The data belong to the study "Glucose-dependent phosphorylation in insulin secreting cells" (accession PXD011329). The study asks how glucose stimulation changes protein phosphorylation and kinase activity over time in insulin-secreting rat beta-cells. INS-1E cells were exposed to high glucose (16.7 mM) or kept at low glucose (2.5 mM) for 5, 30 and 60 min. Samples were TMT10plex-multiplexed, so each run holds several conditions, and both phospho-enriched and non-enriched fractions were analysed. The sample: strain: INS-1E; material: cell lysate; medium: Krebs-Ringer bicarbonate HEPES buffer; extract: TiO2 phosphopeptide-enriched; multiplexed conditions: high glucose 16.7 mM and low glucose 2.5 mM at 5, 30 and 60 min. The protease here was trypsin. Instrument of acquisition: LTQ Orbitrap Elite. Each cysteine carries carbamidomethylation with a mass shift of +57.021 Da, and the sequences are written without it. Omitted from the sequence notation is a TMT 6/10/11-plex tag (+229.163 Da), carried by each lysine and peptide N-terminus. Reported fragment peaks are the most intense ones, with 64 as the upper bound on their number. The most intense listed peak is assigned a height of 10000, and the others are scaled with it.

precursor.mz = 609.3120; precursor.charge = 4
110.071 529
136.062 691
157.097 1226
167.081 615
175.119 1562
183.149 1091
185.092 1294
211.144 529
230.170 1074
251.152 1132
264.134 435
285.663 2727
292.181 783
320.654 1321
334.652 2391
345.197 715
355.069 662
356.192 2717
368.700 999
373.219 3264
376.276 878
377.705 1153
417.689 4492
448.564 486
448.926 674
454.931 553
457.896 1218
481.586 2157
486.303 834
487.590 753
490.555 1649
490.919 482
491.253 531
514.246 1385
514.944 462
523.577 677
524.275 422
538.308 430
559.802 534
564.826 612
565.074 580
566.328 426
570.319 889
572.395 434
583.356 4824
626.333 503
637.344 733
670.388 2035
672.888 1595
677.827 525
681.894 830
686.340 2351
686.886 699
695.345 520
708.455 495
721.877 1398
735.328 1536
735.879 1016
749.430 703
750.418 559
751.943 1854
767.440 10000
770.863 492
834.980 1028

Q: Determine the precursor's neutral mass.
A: 2433.219 Da = 4 × (m/z − 1.00728).

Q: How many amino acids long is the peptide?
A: 19 amino acid residues.

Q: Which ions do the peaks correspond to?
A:
157.097	int PS-CO
167.081	int PS-H2O
175.119	y1
183.149	int PL-CO
185.092	int PS
211.144	int PL
230.170	intact tag
251.152	b2++
285.663	b3-H3PO4++
292.181	y5++
334.652	b3++
345.197	b1
356.192	y3-NH3
373.219	y3
417.689	b5-H3PO4++
486.303	y4
490.555	b10+++
523.577	b11+++
538.308	int PLRGN
566.328	y5-NH3
570.319	b3-H3PO4
583.356	y5
670.388	y6
686.340	b10-H3PO4++
735.328	b10++
735.879	b11-H3PO4++
749.430	y7-H2O
750.418	y7-NH3
751.943	y14++
767.440	y7
834.980	y16-H3PO4++

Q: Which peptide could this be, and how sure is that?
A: DRS[+79.9663]PS[+79.9663]PLRGNVVPSPLPTR, probability 0.99

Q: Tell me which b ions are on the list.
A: b1, b2, b3, b10 and b11.

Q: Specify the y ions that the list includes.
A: y1, y3, y4, y5, y6, y7 and y14.

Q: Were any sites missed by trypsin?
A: 2 skipped, after R2 and R8.